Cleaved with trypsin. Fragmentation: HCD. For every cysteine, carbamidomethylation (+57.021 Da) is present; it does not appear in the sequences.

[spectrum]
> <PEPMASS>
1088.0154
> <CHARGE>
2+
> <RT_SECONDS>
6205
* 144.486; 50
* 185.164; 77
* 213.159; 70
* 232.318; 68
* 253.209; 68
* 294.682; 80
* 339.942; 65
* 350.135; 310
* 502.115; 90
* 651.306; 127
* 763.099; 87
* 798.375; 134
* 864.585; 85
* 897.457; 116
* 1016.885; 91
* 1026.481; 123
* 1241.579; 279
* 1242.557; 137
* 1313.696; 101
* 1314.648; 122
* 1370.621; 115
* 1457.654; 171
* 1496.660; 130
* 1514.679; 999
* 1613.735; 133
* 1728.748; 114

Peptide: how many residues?
Number of residues: 22.

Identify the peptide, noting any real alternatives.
{"IVYADVGSEGSAEVFSTSGGSR": "secure"}

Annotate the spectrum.
185.164 → a2
213.159 → b2
350.135 → internal YAD
651.306 → y7
798.375 → y8
897.457 → y9
1026.481 → y10
1241.579 → y13
1370.621 → y14
1457.654 → y15
1496.660 → y16-H2O
1514.679 → y16
1613.735 → y17
1728.748 → y18

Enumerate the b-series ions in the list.
b2.